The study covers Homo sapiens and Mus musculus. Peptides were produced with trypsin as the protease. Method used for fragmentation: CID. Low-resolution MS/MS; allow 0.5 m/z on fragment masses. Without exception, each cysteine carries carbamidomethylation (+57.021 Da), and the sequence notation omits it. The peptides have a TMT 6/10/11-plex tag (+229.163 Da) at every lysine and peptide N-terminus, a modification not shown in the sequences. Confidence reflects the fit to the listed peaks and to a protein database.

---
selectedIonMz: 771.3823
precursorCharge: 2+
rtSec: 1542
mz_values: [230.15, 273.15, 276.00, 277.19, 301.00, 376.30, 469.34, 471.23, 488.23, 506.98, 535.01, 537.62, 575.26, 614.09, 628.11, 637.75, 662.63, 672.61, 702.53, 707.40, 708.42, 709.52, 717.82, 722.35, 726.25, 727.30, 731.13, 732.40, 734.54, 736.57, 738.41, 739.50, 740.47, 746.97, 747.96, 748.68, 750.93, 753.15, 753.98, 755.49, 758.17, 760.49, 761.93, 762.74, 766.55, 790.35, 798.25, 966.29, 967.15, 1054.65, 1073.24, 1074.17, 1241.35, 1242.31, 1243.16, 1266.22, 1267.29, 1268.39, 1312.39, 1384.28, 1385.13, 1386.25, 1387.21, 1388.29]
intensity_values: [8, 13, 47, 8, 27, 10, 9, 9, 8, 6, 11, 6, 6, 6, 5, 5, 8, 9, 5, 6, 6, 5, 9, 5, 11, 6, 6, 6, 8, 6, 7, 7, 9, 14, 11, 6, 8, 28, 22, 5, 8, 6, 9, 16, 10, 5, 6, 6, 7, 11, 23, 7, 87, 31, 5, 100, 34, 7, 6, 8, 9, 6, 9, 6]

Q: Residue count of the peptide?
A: 13 residues in total.

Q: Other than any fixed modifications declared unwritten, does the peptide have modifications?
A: None to report.

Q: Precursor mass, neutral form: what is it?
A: (m/z − 1.00728) × 2 = 1540.750 Da.

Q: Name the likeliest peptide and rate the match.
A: APAPAEGCAPDTR
Estimated confidence: secure, 98%

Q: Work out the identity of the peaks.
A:
1266.22  b11
1241.35  y12
276.00  y2
1267.29  b11 iso1
1242.31  y12 iso1
301.00  b1
1073.24  y10
273.15  a1
469.34  b3
758.17  y7-H2O
488.23  y4
1074.17  y10 iso1

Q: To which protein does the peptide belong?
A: E3 ubiquitin-protein ligase RNF149 (Rnf149, Q3U2C5, Mus musculus), residues 81 to 93.

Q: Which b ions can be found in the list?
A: b1, b3 and b11.